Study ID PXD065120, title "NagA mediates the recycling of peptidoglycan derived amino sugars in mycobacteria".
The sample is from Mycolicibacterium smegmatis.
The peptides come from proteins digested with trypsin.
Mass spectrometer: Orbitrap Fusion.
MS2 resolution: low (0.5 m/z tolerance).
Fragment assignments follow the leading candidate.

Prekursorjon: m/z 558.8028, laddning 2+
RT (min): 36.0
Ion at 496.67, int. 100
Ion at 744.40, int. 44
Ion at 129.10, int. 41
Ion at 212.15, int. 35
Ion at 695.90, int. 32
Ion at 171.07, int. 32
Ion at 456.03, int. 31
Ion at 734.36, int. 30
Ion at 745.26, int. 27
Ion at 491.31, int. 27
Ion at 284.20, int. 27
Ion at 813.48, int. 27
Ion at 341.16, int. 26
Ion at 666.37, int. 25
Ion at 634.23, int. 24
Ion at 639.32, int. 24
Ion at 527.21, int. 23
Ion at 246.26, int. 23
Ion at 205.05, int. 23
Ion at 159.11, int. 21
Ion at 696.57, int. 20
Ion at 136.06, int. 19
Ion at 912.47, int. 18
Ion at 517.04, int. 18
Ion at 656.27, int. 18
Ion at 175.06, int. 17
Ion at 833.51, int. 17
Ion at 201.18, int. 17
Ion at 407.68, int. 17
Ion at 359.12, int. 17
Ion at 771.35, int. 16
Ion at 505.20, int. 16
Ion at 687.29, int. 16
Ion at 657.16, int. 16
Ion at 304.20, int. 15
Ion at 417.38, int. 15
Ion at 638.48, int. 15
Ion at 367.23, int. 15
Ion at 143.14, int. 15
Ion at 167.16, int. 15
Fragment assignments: 175.06 y1, 666.37 y6, 813.48 y7, 912.47 y8, 205.05 b2, 304.20 b3
Leading candidate: GM[Oxidation]VFAIAHVR
How sure: 0.90
Monoisotopic mass: 1115.5910 Da
Precursor mass error: +0.1 ppm
Backbone bonds with an ion: 4 of 9
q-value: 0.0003
Protein: Protease 2 (MSMEG_5839, A0R4H9)
Protein's organism: Mycolicibacterium smegmatis
Observed mass: 1115.591 Da
Order not shown by the fragments: G1-M2, A5-V9